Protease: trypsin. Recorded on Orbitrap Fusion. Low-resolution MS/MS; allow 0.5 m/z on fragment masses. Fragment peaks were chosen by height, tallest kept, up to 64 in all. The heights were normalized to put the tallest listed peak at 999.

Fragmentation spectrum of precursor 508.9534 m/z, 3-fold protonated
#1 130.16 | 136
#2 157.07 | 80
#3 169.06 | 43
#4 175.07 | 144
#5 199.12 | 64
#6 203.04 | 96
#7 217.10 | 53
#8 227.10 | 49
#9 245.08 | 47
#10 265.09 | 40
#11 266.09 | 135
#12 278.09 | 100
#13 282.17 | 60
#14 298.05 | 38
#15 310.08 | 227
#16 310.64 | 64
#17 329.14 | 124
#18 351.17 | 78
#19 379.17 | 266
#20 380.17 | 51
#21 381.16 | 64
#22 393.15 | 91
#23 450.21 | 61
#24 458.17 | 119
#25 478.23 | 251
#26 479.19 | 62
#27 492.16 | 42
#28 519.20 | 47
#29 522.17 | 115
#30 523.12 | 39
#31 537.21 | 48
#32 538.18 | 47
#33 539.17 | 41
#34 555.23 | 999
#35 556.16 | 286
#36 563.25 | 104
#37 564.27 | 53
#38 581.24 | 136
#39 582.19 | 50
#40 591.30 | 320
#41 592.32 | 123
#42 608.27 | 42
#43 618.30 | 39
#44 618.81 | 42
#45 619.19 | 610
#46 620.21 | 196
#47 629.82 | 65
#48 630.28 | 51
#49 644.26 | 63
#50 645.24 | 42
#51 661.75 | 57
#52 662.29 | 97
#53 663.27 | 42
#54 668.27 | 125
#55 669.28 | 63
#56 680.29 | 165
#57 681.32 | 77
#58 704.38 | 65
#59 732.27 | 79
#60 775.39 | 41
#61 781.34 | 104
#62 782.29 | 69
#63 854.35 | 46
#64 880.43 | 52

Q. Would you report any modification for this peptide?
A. Yes, specifically oxidation on M13.

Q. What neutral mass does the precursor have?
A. Applying (m/z − 1.00728) × 3 yields 1523.838 Da.

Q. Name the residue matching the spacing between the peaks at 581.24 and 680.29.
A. Here the gap is 99.05, a match for valine (V) with its residue mass of 99.07.

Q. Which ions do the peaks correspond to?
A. 157.07 [y1-H2O], 175.07 [y1], 203.04 [b2], 310.08 [y5++], 379.17 [b4-H2O], 380.17 [b4-H2O iso1], 393.15 [y3], 450.21 [b5-H2O], 522.17 [y4], 523.12 [y4 iso1], 563.25 [b6-H2O], 581.24 [b6], 582.19 [b6 iso1], 619.19 [y5], 620.21 [y5 iso1], 661.75 [y12++], 680.29 [b7], 681.32 [b7 iso1], 732.27 [y6], 775.39 [b8-H2O]

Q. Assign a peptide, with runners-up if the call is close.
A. TTPPAIVLLPEAM(ox)R [very high]

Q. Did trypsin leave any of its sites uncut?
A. Zero.

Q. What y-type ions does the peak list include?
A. y1, y3, y4, y5, y6 and y12.